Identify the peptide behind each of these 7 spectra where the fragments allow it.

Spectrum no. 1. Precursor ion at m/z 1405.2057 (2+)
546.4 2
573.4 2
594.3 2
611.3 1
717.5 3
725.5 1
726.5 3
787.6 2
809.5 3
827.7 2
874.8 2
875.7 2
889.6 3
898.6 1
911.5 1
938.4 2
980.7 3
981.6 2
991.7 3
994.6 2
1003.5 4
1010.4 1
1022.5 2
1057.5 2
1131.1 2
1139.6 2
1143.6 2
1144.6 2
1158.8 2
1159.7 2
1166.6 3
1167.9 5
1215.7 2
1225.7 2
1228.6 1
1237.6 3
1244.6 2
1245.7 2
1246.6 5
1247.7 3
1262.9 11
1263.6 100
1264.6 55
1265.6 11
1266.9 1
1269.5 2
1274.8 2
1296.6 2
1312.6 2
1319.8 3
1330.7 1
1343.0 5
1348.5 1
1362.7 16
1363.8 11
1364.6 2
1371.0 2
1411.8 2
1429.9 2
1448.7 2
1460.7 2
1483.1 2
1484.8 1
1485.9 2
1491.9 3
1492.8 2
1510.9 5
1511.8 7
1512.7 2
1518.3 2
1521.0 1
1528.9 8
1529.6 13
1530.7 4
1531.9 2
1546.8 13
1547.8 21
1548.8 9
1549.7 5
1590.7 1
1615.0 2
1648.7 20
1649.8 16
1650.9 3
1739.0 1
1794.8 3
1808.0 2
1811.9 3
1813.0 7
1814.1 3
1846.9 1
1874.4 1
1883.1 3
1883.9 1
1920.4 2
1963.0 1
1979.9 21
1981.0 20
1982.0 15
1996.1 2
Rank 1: TSSISGPLSPAYTGQVPYNYNQLEGR[Label:13C(6)15N(4)] 0.99
Annotated peaks:
| m/z | ion |
|---|---|
| 726.5 | y6 |
| 889.6 | y7 |
| 1003.5 | y8 |
| 1166.6 | y9 |
| 1263.6 | y10 |
| 1362.7 | y11 |
| 1547.8 | y13 |
| 1648.7 | y14 |
| 1811.9 | y15 |
| 1979.9 | y17 |
| 1262.9 | b13 |
| 1319.8 | b14 |
| 1546.8 | b16 |
| 594.3 | y5-H2O |
| 1246.6 | y10-NH3 |
| 1794.8 | y15-NH3 |
| 980.7 | b11-H2O |
| 1143.6 | b12-H2O |
| 1528.9 | b16-H2O |
| 1529.6 | b16-NH3 or y13-H2O |
| 981.6 | b11-H2O isotope |
| 1247.7 | y10-NH3 isotope |
| 1264.6 | y10 isotope |
| 1363.8 | y11 isotope |
| 1548.8 | y13 isotope |
| 1649.8 | y14 isotope |
| 1981.0 | y17 isotope |

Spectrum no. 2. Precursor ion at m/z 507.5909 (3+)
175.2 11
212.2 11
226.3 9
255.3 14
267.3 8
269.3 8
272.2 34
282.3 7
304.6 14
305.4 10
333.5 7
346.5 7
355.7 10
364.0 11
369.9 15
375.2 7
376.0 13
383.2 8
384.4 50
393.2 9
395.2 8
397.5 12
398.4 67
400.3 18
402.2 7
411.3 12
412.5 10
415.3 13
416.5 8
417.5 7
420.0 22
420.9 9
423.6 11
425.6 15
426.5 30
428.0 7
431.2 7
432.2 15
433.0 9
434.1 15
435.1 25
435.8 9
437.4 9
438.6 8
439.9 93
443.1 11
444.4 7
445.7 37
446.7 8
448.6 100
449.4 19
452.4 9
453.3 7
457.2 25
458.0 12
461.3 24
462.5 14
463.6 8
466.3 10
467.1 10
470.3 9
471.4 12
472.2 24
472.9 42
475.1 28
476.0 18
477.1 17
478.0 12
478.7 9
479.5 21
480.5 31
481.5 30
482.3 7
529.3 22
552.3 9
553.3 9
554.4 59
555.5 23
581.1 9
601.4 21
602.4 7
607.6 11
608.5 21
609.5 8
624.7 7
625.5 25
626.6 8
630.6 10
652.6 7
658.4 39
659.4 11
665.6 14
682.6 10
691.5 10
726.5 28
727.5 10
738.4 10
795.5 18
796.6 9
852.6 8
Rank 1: [Carbamidomethyl]-ADREEHTQPKPR 0.40; or ADREE[Carbamidomethyl]HTQPKPR 0.10; or ADRE[Carbamidomethyl]EHTQPKPR 0.10; or AD[Carbamidomethyl]REEHTQPKPR 0.05
Annotated peaks for the leading candidate:
| m/z | ion |
|---|---|
| 175.2 | y1 |
| 272.2 | y2 |
| 400.3 | y3 |
| 726.5 | y6 |
| 364.0 | y6++ |
| 529.3 | b4 |
| 658.4 | b5 |
| 398.4 | b6++ |
| 448.6 | b7++ |
| 439.9 | b7-H2O++ |
| 625.5 | y5 or b10++ |
| 659.4 | b5 isotope |
| 727.5 | y6 isotope |

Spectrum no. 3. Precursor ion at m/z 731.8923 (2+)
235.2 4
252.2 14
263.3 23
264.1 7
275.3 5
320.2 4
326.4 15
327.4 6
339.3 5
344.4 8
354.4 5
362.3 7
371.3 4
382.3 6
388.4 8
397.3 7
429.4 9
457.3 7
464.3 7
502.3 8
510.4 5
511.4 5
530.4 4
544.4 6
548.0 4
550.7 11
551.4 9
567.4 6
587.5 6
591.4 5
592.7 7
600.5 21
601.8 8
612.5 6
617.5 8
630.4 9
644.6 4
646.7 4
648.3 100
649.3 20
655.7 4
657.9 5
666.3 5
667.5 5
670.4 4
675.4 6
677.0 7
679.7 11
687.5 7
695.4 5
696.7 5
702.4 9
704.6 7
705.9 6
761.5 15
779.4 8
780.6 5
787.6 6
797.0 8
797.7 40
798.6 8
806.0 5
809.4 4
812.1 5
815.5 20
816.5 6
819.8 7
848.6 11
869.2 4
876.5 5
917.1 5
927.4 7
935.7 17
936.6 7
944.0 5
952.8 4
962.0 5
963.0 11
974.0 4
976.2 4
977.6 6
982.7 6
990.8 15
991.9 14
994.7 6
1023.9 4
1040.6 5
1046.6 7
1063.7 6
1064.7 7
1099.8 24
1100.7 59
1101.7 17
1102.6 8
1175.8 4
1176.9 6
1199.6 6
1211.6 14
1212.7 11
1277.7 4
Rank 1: GQTLQSSIPSPDPK[Label:13C(6)15N(2)] 0.99
Annotated peaks:
| m/z | ion |
|---|---|
| 252.2 | y2 |
| 464.3 | y4 |
| 551.4 | y5 |
| 648.3 | y6 |
| 761.5 | y7 |
| 848.6 | y8 |
| 935.7 | y9 |
| 1063.7 | y10 |
| 1176.9 | y11 |
| 1277.7 | y12 |
| 702.4 | b7 |
| 815.5 | b8 |
| 1211.6 | b12 |
| 235.2 | y2-NH3 |
| 1046.6 | y10-NH3 |
| 382.3 | b4-H2O |
| 510.4 | b5-H2O |
| 511.4 | b5-NH3 |
| 630.4 | y6-H2O or y12-H2O++ |
| 649.3 | y6 isotope |
| 816.5 | b8 isotope |
| 936.6 | y9 isotope |
| 1212.7 | b12 isotope |

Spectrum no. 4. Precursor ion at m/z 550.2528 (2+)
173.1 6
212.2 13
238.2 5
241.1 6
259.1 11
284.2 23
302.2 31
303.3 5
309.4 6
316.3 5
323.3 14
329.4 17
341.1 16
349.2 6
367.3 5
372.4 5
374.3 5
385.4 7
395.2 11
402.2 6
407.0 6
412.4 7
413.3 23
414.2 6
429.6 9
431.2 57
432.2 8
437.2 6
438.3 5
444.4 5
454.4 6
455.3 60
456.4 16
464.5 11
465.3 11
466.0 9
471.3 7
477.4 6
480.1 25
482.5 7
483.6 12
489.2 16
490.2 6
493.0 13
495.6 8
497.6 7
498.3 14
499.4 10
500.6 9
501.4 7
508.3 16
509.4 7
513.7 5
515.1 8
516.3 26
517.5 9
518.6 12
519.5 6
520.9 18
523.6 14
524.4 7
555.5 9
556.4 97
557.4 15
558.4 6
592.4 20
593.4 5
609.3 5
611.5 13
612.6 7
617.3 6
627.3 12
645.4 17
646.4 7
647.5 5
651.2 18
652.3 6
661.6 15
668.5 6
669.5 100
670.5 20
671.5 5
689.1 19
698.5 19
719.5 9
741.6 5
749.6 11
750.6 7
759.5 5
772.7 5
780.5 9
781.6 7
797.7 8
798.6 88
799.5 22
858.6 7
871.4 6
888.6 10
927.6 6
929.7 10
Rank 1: DGEEITNEGK[Label:13C(6)15N(2)] 0.99
Annotated peaks:
| m/z | ion |
|---|---|
| 212.2 | y2 |
| 455.3 | y4 |
| 556.4 | y5 |
| 669.5 | y6 |
| 798.6 | y7 |
| 927.6 | y8 |
| 464.5 | y8++ |
| 493.0 | y9++ |
| 173.1 | b2 |
| 302.2 | b3 |
| 431.2 | b4 |
| 645.4 | b6 |
| 759.5 | b7 |
| 888.6 | b8 |
| 323.3 | y3-H2O |
| 780.5 | y7-H2O |
| 284.2 | b3-H2O |
| 413.3 | b4-H2O |
| 627.3 | b6-H2O |
| 871.4 | b8-NH3 |
| 516.3 | a5 |
| 617.3 | a6 |
| 414.2 | b4-H2O isotope |
| 432.2 | b4 isotope |
| 456.4 | y4 isotope |
| 557.4 | y5 isotope |
| 646.4 | b6 isotope |
| 670.5 | y6 isotope |
| 799.5 | y7 isotope |

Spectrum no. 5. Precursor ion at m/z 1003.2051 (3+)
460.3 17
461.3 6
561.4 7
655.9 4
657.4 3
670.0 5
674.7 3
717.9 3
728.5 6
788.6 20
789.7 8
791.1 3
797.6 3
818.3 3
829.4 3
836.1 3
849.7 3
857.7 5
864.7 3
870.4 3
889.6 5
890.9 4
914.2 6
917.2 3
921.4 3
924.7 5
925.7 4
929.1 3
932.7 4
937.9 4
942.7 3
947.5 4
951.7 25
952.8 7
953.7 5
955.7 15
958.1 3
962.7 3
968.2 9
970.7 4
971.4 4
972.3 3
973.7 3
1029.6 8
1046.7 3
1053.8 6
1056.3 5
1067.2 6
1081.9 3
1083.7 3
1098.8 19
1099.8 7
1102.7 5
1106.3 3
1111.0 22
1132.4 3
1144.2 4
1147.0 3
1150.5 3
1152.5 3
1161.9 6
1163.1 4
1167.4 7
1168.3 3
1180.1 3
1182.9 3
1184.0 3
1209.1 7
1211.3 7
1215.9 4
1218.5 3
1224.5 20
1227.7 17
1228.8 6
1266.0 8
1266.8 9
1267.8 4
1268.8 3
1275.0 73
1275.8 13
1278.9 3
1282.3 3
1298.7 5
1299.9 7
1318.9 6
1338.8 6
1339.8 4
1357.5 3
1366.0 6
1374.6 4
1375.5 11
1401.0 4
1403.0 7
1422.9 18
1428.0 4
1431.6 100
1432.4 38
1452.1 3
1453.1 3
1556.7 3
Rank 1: no reliable match

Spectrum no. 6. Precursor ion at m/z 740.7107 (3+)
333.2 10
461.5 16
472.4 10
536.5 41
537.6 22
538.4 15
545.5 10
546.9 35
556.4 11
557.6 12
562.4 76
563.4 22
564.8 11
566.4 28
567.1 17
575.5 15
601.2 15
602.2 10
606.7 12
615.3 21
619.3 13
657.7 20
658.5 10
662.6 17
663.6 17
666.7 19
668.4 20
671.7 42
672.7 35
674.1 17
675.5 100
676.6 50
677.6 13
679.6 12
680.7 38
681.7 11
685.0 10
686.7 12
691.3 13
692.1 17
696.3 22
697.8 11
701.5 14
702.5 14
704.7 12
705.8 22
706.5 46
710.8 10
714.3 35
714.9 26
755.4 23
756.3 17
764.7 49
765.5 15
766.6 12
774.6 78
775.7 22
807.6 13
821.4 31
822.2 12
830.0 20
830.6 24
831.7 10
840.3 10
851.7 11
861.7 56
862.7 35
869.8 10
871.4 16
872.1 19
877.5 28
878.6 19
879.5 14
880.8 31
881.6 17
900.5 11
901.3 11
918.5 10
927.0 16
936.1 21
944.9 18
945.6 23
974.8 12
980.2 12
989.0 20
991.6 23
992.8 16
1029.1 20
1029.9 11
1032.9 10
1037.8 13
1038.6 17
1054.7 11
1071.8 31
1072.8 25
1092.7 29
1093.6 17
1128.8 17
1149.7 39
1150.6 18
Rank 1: [Carbamidomethyl]-REEEEFNTGPLSVLTQSVK 0.25; or RE[Carbamidomethyl]EEEFNTGPLSVLTQSVK 0.20; or REE[Carbamidomethyl]EEFNTGPLSVLTQSVK 0.20; or REEE[Carbamidomethyl]EFNTGPLSVLTQSVK 0.05
Annotated peaks for the leading candidate:
| m/z | ion |
|---|---|
| 461.5 | y4 |
| 562.4 | y5 |
| 675.5 | y6 |
| 774.6 | y7 |
| 861.7 | y8 |
| 974.8 | y9 |
| 1071.8 | y10 |
| 536.5 | y10++ |
| 1128.8 | y11 |
| 472.4 | b3 |
| 877.5 | b6 |
| 991.6 | b7 |
| 1092.7 | b8 |
| 546.9 | b8++ |
| 1149.7 | b9 |
| 575.5 | b9++ |
| 680.7 | b11++ |
| 880.8 | b15++ |
| 1037.8 | b18++ |
| 545.5 | y5-NH3 |
| 671.7 | b11-H2O++ |
| 563.4 | y5 isotope |
| 676.6 | y6 isotope |
| 775.7 | y7 isotope |
| 862.7 | y8 isotope |
| 878.6 | b6 isotope |
| 992.8 | b7 isotope |
| 1072.8 | y10 isotope |
| 1093.6 | b8 isotope |
| 1150.6 | b9 isotope |

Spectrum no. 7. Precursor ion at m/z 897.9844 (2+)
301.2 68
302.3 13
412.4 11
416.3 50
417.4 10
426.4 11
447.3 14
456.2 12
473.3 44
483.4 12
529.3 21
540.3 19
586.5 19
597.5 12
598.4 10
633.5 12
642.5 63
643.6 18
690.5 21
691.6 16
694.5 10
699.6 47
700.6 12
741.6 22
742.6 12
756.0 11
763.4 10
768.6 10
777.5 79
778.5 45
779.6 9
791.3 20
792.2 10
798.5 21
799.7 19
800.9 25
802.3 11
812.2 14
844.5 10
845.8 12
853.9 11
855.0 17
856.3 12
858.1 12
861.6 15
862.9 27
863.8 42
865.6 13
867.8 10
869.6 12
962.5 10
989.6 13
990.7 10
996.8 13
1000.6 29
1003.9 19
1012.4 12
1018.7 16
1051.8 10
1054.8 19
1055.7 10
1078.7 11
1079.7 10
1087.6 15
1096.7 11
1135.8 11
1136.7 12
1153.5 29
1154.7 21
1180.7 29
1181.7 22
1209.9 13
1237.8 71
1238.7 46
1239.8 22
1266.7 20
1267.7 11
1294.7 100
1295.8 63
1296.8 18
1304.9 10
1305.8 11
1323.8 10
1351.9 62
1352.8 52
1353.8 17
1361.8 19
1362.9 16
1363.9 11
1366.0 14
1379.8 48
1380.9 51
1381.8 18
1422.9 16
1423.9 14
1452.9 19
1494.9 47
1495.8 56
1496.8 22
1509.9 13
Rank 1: [Carbamidomethyl]-TLASAGGPDNLVLLDPGK 0.15; or TLASAGGPD[Carbamidomethyl]NLVLLDPGK 0.10
Annotated peaks for the leading candidate:
| m/z | ion |
|---|---|
| 301.2 | y3 |
| 416.3 | y4 |
| 529.3 | y5 |
| 642.5 | y6 |
| 741.6 | y7 |
| 1180.7 | y11 |
| 1237.8 | y12 |
| 1294.7 | y13 |
| 1452.9 | y15 |
| 1266.7 | b13 |
| 1379.8 | b14 |
| 1494.9 | b15 |
| 412.4 | b4-H2O |
| 483.4 | b5-H2O |
| 540.3 | b6-H2O |
| 597.5 | b7-H2O |
| 1136.7 | b12-NH3 |
| 1361.8 | b14-H2O |
| 473.3 | a5 |
| 417.4 | y4 isotope |
| 643.6 | y6 isotope |
| 742.6 | y7 isotope |
| 1181.7 | y11 isotope |
| 1238.7 | y12 isotope |
| 1267.7 | b13 isotope |
| 1295.8 | y13 isotope |
| 1362.9 | b14-H2O isotope |
| 1380.9 | b14 isotope |

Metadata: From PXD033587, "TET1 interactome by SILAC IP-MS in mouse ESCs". The sample under study is from Mus musculus. Digestion enzyme: trypsin. The peptide ions were fragmented by CID; the mass spectrometer was LTQ Orbitrap Velos. Fragments were measured at unit resolution, so match them within 0.5 m/z.